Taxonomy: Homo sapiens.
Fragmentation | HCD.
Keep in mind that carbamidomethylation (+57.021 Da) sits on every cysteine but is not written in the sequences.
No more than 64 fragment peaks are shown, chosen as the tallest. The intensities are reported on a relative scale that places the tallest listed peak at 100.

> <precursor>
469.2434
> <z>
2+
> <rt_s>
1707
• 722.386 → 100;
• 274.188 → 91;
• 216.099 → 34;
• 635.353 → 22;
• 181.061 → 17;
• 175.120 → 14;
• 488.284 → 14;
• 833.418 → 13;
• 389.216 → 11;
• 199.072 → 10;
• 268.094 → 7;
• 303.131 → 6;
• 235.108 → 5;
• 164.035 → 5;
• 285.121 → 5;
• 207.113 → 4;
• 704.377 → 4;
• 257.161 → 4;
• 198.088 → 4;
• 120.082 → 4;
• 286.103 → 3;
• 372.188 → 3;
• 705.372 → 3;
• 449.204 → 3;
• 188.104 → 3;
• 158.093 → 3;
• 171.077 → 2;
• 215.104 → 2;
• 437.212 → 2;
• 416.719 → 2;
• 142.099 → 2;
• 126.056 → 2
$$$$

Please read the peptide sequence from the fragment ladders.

Neutral mass 936.472 Da (precursor m/z 469.2434, 2+).

Start at 19.018 (water plus a proton) and follow the y series from the C-terminus:
y1 175.120: +156.102 = R
y2 274.188: +99.068 = V
y3 389.216: +115.028 = D
y4 488.284: +99.068 = V
y5 635.353: +147.069 = F
y6 722.386: +87.033 = S
The last y ion falls 215.09 short of MH+, which corresponds to perhaps N + T, or Q + S (order unknown)

Stepping through the b ions from the N-terminus, beginning from a proton (1.007):
b2 216.099: +215.092 = perhaps N + T, or Q + S (order unknown)
b3 303.131: +87.032 = S

Result: {215.092}SFVDVR, incomplete where a mass is shown.

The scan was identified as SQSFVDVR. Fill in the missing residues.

215.092 Da is SQ, whose residues add up to 215.091.
The peptide's calculated mass is 936.466 Da.

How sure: 99%
Marked peaks: [(120.082, "Imm-F"), (158.093, "y1-NH3"), (175.120, "y1"), (188.104, "a2"), (198.088, "b2-H2O"), (199.072, "b2-NH3"), (207.113, "internal SF-CO"), (215.104, "internal VD"), (216.099, "b2"), (235.108, "internal SF"), (257.161, "y2-NH3"), (274.188, "y2"), (285.121, "b3-H2O"), (286.103, "b3-NH3"), (303.131, "b3"), (372.188, "y3-NH3"), (389.216, "y3"), (416.719, "y7-H2O++"), (449.204, "internal SFVD"), (488.284, "y4"), (635.353, "y5"), (704.377, "y6-H2O"), (722.386, "y6"), (833.418, "y7-NH3")]